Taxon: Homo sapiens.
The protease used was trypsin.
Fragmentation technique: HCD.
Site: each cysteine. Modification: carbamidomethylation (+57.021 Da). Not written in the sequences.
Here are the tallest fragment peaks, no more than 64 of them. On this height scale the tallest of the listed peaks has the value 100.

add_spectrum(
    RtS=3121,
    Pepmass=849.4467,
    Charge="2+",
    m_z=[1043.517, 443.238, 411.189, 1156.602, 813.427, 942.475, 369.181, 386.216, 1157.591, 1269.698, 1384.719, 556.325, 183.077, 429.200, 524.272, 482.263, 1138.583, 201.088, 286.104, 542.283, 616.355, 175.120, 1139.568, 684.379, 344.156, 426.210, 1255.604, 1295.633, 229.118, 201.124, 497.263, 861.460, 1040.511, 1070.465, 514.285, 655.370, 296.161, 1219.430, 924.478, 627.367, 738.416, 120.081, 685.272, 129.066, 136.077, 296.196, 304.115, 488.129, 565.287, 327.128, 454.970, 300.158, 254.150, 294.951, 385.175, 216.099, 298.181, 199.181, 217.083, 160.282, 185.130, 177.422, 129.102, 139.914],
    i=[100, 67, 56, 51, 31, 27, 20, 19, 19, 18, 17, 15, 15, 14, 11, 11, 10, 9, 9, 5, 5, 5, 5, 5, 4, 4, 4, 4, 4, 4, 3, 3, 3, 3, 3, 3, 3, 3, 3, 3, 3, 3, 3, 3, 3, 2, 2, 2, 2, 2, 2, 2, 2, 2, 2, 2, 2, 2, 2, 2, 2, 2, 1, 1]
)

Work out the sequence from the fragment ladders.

The precursor ion at m/z 849.4467 carries charge 2+, so its neutral mass is 1696.879 Da.

Start at 19.018 (water plus a proton) and follow the y series from the C-terminus:
y1 175.120: +156.102 = R
y3 386.216: +211.096 = a gap, perhaps N + P
y4 443.238: +57.022 = G
y5 556.325: +113.087 = L/I
y6 684.379: +128.054 = Q
y7 813.427: +129.048 = E
y8 942.475: +129.048 = E
y9 1043.517: +101.042 = T
y10 1156.602: +113.085 = L/I
y11 1269.698: +113.096 = L/I
y12 1384.719: +115.021 = D
Remaining mass between the last y ion and MH+: 313.17 = a gap (residues unknown)

We read the b series from the N-terminus, starting from a proton (1.007):
b2 201.088: +200.081 = a gap, perhaps A + E
b4 429.200: +228.112 = a gap, perhaps D + L/I, or E + V, or M + P
b5 542.283: +113.083 = L/I
b6 655.370: +113.087 = L/I

Between the cleavages of b 201.088 and y 1384.719, by the precursor mass: 113.09 = L/I

Result: [200.081 Da]LDLLTEEQLG[211.096 Da]R, incomplete where a mass is shown. L is written for L/I.

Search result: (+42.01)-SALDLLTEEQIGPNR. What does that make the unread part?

200.081 Da is (+42.01)-SA, whose residues add up to 200.080.
211.096 Da is PN, whose residues add up to 211.096.
Peptide mass: 1696.863 Da (calculated).

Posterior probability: 0.99
Peaks accounted for: 1043.52 is y9; 443.24 is y4; 411.19 is b4-H2O; 1156.60 is y10; 813.43 is y7; 942.48 is y8; 386.22 is y3; 1269.70 is y11; 1384.72 is y12; 556.33 is y5; 183.08 is b2-H2O; 429.20 is b4; 524.27 is b5-H2O; 1138.58 is y10-H2O; 201.09 is b2; 542.28 is b5; 175.12 is y1; 1139.57 is y10-NH3; 684.38 is y6; 426.21 is y4-NH3; 1295.63 is b12-NH3; 229.12 is internal LD; 201.12 is internal LD-CO; 655.37 is b6; 296.16 is b3-H2O; 738.42 is b7-H2O; 300.16 is internal ALD; 185.13 is internal AL